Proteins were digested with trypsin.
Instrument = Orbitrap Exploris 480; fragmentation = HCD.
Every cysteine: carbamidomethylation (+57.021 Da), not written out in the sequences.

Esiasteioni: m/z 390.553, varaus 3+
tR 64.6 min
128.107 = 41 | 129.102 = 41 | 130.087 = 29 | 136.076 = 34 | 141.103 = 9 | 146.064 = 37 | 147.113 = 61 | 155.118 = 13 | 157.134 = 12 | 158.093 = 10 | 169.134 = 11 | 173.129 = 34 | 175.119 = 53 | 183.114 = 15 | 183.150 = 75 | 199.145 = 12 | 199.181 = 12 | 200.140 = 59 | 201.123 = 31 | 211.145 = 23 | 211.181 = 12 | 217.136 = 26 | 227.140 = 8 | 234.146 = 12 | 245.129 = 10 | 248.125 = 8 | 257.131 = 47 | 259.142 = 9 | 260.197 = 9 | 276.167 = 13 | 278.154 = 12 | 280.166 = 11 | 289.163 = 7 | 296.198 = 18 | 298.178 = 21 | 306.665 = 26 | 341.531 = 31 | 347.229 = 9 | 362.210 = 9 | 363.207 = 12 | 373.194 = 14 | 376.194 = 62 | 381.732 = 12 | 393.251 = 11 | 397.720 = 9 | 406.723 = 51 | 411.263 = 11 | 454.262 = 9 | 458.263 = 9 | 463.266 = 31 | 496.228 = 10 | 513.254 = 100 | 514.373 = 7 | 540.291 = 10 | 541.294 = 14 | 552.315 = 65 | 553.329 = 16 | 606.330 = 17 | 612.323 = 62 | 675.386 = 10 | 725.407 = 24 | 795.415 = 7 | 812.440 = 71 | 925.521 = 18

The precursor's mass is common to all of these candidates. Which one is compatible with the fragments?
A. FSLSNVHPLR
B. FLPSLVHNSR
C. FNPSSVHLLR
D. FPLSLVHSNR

The answer is D.

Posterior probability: 99%
Ions assigned:
513.254  y4
183.150  int PL-CO
812.440  y7
376.194  y3
612.323  y5
175.119  y1
406.723  y7(2+)
257.131  y4(2+)
173.129  int LS-CO
463.266  y8(2+)
341.531  y9(3+)
201.123  int LS
217.136  a2
306.665  y5(2+)
725.407  y6
211.145  int PL
298.178  int PLS
925.521  y8
183.114  int LS-H2O
363.207  y6(2+)
411.263  int PLSL
280.166  int PLS-H2O
158.093  y1-NH3
245.129  b2
496.228  y4-NH3
397.720  y7-H2O(2+)
454.262  y8-H2O(2+)
248.125  y4-H2O(2+)
289.163  y2
795.415  y7-NH3